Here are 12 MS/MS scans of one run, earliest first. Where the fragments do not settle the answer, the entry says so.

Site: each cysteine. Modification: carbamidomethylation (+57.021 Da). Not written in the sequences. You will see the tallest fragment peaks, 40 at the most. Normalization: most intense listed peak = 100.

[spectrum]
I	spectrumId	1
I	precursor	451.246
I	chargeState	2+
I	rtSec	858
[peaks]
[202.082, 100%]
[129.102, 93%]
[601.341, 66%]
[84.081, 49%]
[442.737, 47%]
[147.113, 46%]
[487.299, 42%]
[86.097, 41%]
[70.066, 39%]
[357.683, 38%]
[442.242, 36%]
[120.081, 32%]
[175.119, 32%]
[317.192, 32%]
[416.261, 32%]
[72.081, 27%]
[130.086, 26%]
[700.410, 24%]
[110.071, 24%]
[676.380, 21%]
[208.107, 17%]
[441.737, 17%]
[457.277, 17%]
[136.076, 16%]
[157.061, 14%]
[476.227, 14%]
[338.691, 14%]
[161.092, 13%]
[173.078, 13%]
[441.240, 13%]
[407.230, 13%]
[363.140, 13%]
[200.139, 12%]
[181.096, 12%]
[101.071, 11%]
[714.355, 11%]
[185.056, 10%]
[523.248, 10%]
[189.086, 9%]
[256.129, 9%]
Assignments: 175.12 (y1 +R) | 317.19 (y3 +AA) | 416.26 (y4 +V) | 487.30 (y5 +A) | 601.34 (y6 +N) | 700.41 (y7 +V) | 202.08 (b2 +SN) | 185.06 (b2-NH3) | 442.24 (prec-H2O²⁺) | 442.74 (prec-NH3²⁺) | 72.08 (immonium V)
Proposed sequence: SNVNAVAAR, probability 99%
Matched intensity: 41%; Order not shown by the fragments: S1-N2

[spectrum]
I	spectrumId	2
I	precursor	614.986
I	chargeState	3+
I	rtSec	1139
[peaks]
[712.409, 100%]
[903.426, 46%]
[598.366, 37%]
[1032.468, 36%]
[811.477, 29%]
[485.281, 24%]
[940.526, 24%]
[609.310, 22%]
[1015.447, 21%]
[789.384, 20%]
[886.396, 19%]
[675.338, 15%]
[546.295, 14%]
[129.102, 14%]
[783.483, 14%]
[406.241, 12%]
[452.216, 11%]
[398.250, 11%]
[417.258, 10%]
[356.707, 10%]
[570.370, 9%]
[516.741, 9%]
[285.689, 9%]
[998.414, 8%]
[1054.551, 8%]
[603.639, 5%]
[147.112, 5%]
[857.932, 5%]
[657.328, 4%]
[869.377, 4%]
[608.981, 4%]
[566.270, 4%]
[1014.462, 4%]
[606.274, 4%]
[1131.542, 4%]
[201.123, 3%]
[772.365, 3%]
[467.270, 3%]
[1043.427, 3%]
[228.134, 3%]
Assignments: 147.11 (y1 +K) | 417.26 (y3 +NR) | 546.30 (y4 +E) | 675.34 (y5 +E) | 789.38 (y6 +N) | 903.43 (y7 +N) | 452.22 (y7²⁺) | 1032.47 (y8 +E) | 516.74 (y8²⁺) | 1131.54 (y9 +V) | 566.27 (y9²⁺) | 398.25 (b3 +RLQ) | 485.28 (b4 +S) | 598.37 (b5 +I) | 712.41 (b6 +N) | 356.71 (b6²⁺) | 811.48 (b7 +V) | 406.24 (b7²⁺) | 940.53 (b8 +E) | 1054.55 (b9 +N) | 129.10 (y1-H2O) | 657.33 (y5-H2O) | 772.37 (y6-NH3) | 886.40 (y7-NH3) | 1014.46 (y8-H2O) | 1015.45 (y8-NH3) | 467.27 (b4-H2O) | 570.37 (a5) | 783.48 (a7) | 608.98 (prec-H2O³⁺) | 609.31 (prec-NH3³⁺) | 201.12 (SI internal) | 228.13 (IN internal)
Proposed sequence: RLQSINVENNEENRK, probability 99%
Matched intensity: 94%; Order not shown by the fragments: R1-Q3, N13-R14

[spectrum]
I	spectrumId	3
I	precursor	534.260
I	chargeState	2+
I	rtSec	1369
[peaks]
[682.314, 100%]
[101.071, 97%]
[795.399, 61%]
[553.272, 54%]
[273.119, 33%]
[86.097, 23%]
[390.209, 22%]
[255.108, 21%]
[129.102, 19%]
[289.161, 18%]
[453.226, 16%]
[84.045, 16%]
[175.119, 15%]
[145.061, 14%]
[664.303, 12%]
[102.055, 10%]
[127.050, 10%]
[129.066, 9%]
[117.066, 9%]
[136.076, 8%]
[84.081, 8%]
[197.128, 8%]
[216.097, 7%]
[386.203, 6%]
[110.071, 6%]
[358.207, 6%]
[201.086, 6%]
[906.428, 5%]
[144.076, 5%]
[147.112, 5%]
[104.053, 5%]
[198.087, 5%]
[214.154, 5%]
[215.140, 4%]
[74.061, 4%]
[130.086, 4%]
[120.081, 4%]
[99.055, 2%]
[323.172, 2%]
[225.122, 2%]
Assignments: 175.12 (y1 +R) | 289.16 (y3 +GG) | 390.21 (y4 +T) | 553.27 (y5 +Y) | 682.31 (y6 +E) | 795.40 (y7 +I) | 145.06 (b2 +GS) | 273.12 (b3 +Q) | 386.20 (b4 +I) | 664.30 (y6-H2O) | 906.43 (y8-NH3) | 453.23 (y8-H2O²⁺) | 127.05 (b2-H2O) | 255.11 (b3-H2O) | 117.07 (a2) | 358.21 (a4) | 198.09 (SQ-H2O internal) | 216.10 (SQ internal) | 74.06 (immonium T) | 84.05 (immonium E-H2O) | 86.10 (immonium L/I) | 101.07 (immonium Q) | 102.06 (immonium E) | 136.08 (immonium Y)
Proposed sequence: GSQIEYTGGR, probability 99%
Matched intensity: 86%; Order not shown by the fragments: G1-S2

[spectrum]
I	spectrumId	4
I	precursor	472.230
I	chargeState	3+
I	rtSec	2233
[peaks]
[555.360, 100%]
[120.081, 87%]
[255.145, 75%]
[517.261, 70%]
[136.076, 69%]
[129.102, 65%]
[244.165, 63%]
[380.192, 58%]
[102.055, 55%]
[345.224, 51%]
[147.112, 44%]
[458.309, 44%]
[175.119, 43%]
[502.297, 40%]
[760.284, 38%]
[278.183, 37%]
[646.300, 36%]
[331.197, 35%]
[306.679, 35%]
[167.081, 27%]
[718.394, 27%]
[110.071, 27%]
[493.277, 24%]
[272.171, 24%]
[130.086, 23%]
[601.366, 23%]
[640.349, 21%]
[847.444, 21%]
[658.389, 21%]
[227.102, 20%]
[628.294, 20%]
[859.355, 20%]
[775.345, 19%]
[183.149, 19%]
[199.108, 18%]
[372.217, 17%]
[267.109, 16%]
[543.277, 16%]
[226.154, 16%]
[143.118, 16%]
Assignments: 147.11 (y1 +K) | 244.17 (y2 +P) | 331.20 (y3 +S) | 517.26 (y5 +GE) | 646.30 (y6 +E) | 775.35 (y7 +E) | 380.19 (b3 +LEH) | 493.28 (b4 +L) | 640.35 (b5 +F) | 129.10 (y1-H2O) | 130.09 (y1-NH3) | 226.15 (y2-H2O) | 628.29 (y6-H2O) | 102.06 (immonium E) | 110.07 (immonium H) | 120.08 (immonium F)
Proposed sequence: LEHLFEEGESPK, probability 90%
Matched intensity: 45%; Order not shown by the fragments: L1-H3, G8-E9
Probably mixed in: YEQHSDVPLGIR, 3+, precursor 471.91. Ions: 175.12 (y1) | 345.22 (y3) | 458.31 (y4) | 555.36 (y5) | 760.28 (b6) | 859.36 (b7)

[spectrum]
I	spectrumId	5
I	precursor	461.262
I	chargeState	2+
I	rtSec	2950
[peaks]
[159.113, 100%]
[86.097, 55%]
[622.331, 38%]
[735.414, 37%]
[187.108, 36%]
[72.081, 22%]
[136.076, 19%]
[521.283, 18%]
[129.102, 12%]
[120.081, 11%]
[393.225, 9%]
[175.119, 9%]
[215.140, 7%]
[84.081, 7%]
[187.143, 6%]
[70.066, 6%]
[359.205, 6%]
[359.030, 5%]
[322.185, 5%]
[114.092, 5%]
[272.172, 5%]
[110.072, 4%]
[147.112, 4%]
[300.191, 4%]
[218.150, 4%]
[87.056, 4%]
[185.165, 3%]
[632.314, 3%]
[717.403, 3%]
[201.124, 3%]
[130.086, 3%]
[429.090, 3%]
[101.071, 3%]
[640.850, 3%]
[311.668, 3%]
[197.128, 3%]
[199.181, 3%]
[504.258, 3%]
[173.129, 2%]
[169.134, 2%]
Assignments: 175.12 (y1 +R) | 322.19 (y2 +F) | 393.23 (y3 +A) | 521.28 (y4 +Q) | 622.33 (y5 +T) | 311.67 (y5²⁺) | 735.41 (y6 +L) | 187.11 (b2 +SV) | 300.19 (b3 +L) | 504.26 (y4-NH3) | 717.40 (y6-H2O) | 359.21 (y6-H2O²⁺) | 159.11 (a2) | 187.14 (LT-CO internal) | 197.13 (LT-H2O internal) | 215.14 (LT internal) | 72.08 (immonium V) | 86.10 (immonium L/I) | 101.07 (immonium Q) | 120.08 (immonium F)
Proposed sequence: SVLTQAFR, probability 99%
Matched intensity: 79%; Order not shown by the fragments: S1-V2

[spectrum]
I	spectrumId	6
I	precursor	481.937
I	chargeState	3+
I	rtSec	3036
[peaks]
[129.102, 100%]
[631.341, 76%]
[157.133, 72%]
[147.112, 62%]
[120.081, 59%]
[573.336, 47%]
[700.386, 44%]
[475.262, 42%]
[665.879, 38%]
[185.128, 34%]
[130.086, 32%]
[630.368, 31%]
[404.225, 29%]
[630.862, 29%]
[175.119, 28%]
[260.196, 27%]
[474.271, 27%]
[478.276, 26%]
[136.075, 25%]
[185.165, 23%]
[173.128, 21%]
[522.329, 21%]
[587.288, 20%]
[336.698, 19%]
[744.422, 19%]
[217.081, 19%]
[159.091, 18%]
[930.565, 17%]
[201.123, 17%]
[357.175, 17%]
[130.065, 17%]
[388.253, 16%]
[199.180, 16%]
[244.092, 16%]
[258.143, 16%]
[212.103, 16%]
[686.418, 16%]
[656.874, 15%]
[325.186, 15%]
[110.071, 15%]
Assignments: 147.11 (y1 +K) | 388.25 (y3 +LQ) | 631.34 (y5 +NE) | 744.42 (y6 +I) | 201.12 (b2 +LS) | 700.39 (b6) | 129.10 (y1-H2O) | 130.09 (y1-NH3) | 258.14 (y2-NH3) | 173.13 (a2) | 357.18 (INE internal)
Proposed sequence: LSKEELINELQK, probability 90%
Matched intensity: 35%; Order not shown by the fragments: L1-S2, K3-L6, N8-E9, L10-Q11

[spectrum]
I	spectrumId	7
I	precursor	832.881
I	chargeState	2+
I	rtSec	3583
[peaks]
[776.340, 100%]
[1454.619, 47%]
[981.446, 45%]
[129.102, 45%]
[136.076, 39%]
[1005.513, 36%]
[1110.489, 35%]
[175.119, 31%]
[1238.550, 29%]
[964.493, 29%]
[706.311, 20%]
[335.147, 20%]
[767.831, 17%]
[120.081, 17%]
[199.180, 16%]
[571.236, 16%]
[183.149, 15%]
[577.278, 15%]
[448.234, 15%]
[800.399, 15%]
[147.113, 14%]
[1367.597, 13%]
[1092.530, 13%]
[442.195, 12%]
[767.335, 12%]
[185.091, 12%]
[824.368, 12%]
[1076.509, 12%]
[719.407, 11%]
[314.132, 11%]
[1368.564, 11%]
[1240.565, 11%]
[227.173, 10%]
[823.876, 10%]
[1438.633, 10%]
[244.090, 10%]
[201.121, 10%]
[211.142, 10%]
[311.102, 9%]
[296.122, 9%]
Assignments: 175.12 (y1 +R) | 335.15 (y2 +C) | 448.23 (y3 +I) | 577.28 (y4 +E) | 706.31 (y5 +E) | 981.45 (y7 +FQ) | 1110.49 (y8 +E) | 1238.55 (y9 +Q) | 1367.60 (y10 +E) | 1454.62 (y11 +S) | 776.34 (y12²⁺ +P) | 211.14 (b2 +IP) | 767.34 (y12-H2O²⁺) | 767.83 (y12-NH3²⁺) | 183.15 (a2) | 823.88 (prec-H2O²⁺) | 824.37 (prec-NH3²⁺) | 185.09 (PS internal) | 296.12 (PSE-H2O internal) | 314.13 (PSE internal) | 442.20 (PSEQ internal) | 571.24 (PSEQE internal) | 120.08 (immonium F)
Proposed sequence: IPSEQEFQEEICR, probability 99%
Matched intensity: 64%; Order not shown by the fragments: F7-Q8

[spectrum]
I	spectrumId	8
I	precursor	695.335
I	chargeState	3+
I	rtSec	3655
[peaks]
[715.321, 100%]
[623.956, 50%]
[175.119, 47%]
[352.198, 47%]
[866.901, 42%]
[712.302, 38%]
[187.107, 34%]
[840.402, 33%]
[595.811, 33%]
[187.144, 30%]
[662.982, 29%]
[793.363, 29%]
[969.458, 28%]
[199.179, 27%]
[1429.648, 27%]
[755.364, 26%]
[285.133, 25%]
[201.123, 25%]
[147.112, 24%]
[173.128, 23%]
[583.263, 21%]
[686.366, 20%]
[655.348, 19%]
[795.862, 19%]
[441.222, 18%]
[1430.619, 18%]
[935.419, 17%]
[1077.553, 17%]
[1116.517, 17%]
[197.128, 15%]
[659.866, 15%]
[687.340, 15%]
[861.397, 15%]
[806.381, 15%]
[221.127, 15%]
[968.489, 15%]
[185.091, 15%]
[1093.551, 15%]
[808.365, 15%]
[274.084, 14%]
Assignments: 175.12 (y1 +R) | 583.26 (y4 +CFT) | 712.30 (y5 +E) | 840.40 (y6 +K) | 969.46 (y7 +E) | 1116.52 (y8 +F) | 1429.65 (y11 +PSE) | 715.32 (y11²⁺) | 793.36 (y13²⁺ +GV) | 866.90 (y14²⁺ +F) | 935.42 (y15²⁺ +H) | 623.96 (y15³⁺) | 352.20 (b3 +TLH) | 655.35 (b6 +FGV) | 968.49 (b9 +PSE) | 197.13 (b2-H2O) | 187.14 (a2) | 185.09 (PS internal) | 285.13 (HF internal) | 441.22 (HFGV internal)
Proposed sequence: TLHFGVPSEFEKECFTR, probability 99%
Matched intensity: 61%; Order not shown by the fragments: T1-L2, G5-V6, P7-E9, C14-T16

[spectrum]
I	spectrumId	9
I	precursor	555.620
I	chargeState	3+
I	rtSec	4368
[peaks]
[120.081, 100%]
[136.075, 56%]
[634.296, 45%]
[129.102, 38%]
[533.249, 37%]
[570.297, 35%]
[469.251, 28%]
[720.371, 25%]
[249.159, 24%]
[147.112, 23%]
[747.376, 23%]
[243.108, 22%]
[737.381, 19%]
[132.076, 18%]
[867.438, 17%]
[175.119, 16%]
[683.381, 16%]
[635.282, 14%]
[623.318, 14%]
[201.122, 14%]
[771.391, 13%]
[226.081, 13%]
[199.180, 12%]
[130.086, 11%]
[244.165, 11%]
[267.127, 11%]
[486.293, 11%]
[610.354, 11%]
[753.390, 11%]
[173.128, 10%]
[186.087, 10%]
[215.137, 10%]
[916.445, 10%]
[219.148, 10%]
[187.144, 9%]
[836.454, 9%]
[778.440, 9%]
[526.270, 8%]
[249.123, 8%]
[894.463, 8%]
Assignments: 175.12 (y1 +R) | 533.25 (y4 +PNM[Oxidation]) | 267.13 (y4²⁺) | 634.30 (y5 +T) | 747.38 (y6 +I) | 186.09 (b2 +QG) | 771.39 (b8) | 469.25 (y4-CH4SO) | 570.30 (y5-CH4SO) | 683.38 (y6-CH4SO) | 753.39 (b8-H2O) | 120.08 (immonium F)
Proposed sequence: QGVTSLANFITPNM[Oxidation]R, probability 90%
Matched intensity: 44%; Order not shown by the fragments: Q1-G2, V3-N8, P12-M14

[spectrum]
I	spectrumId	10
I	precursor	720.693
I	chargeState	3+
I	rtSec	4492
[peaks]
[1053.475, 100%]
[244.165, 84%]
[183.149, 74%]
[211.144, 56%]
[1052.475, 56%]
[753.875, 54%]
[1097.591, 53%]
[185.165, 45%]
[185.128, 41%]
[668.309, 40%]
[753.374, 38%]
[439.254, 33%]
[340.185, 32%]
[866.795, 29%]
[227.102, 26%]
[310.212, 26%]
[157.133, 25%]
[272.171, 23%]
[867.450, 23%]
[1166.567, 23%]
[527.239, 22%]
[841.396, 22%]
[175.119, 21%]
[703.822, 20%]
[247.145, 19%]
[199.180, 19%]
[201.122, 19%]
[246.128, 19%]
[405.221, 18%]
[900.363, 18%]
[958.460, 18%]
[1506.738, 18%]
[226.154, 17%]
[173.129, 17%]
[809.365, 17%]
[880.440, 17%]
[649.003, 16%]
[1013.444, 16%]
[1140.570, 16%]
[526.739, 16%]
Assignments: 175.12 (y1 +R) | 668.31 (y11²⁺) | 703.82 (y12²⁺ +A)
Proposed sequence: GLLGNWIAPNDM[Oxidation]DKAIMER, probability 35%; or GLLGNWIAPNDMDKAIM[Oxidation]ER, probability 25%; or none of these, probability 40%
Same sequence; the site is what is uncertain.

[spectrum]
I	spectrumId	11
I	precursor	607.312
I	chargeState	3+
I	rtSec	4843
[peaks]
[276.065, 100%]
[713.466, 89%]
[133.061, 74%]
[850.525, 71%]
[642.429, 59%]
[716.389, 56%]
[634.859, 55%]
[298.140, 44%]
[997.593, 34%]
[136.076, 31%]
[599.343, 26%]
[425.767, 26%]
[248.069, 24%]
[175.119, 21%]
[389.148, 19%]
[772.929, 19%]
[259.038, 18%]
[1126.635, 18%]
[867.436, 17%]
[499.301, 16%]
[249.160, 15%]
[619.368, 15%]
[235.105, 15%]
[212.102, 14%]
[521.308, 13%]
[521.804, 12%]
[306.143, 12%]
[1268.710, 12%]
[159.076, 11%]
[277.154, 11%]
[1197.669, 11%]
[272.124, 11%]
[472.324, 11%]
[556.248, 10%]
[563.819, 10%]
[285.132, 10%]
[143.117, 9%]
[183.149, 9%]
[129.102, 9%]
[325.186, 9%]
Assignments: 175.12 (y1 +R) | 472.32 (y4 +LAL) | 642.43 (y6 +GL) | 713.47 (y7 +A) | 850.53 (y8 +H) | 425.77 (y8²⁺) | 997.59 (y9 +F) | 499.30 (y9²⁺) | 1126.64 (y10 +E) | 563.82 (y10²⁺) | 1197.67 (y11 +A) | 599.34 (y11²⁺) | 1268.71 (y12 +A) | 634.86 (y12²⁺) | 716.39 (y13²⁺ +Y) | 772.93 (y14²⁺ +L) | 276.07 (b2 +DC) | 389.15 (b3 +L) | 248.07 (a2) | 235.11 (YA internal) | 249.16 (LY-CO internal) | 272.12 (AAE internal) | 277.15 (LY internal) | 285.13 (FH internal) | 306.14 (YAA internal) | 136.08 (immonium Y)
Proposed sequence: DCLYAAEFHAGLLALR, probability 99%
Matched intensity: 75%; Order not shown by the fragments: D1-C2, G11-L12, L13-L15

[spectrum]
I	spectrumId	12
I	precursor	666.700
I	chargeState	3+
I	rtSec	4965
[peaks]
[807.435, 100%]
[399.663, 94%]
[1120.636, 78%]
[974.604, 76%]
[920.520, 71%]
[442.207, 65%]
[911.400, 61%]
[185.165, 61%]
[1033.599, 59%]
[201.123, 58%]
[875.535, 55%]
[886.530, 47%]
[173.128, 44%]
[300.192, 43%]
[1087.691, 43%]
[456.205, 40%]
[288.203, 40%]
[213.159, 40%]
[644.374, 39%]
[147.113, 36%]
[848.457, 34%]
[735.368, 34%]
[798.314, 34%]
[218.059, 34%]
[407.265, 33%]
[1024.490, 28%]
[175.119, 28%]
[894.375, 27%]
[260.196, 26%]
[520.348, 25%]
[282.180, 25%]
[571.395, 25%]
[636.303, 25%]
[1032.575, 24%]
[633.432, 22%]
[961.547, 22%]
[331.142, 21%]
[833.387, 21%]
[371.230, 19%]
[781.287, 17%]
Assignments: 147.11 (y1 +K) | 260.20 (y2 +L) | 407.27 (y3 +F) | 520.35 (y4 +L) | 633.43 (y5 +L) | 875.54 (y7 +NQ) | 974.60 (y8 +V) | 1087.69 (y9 +I) | 218.06 (b2 +CG) | 331.14 (b3 +I) | 798.31 (b7) | 399.66 (b7²⁺) | 911.40 (b8 +I) | 456.21 (b8²⁺) | 1024.49 (b9 +I) | 781.29 (b7-NH3) | 894.38 (b8-NH3) | 185.17 (IV-CO internal) | 213.16 (IV internal)
Proposed sequence: CGIDTHNIIVNQLLFLK, probability 99%
Matched intensity: 46%; Order not shown by the fragments: C1-G2, D4-N7, N11-Q12
Probably mixed in: SLVALLVETQMK, 2+, precursor 666.38. Ions: 201.12 (b2) | 300.19 (b3) | 371.23 (b4) | 636.30 (y5) | 735.37 (y6) | 848.46 (y7) | 1032.58 (y9)

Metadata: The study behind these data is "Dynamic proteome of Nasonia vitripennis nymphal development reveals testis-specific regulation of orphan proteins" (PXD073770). The material is from Nasonia vitripennis. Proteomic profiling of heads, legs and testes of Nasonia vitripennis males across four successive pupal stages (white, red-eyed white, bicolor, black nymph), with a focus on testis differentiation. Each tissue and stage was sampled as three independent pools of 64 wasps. enzyme=trypsin. Instrument used: Q Exactive HF.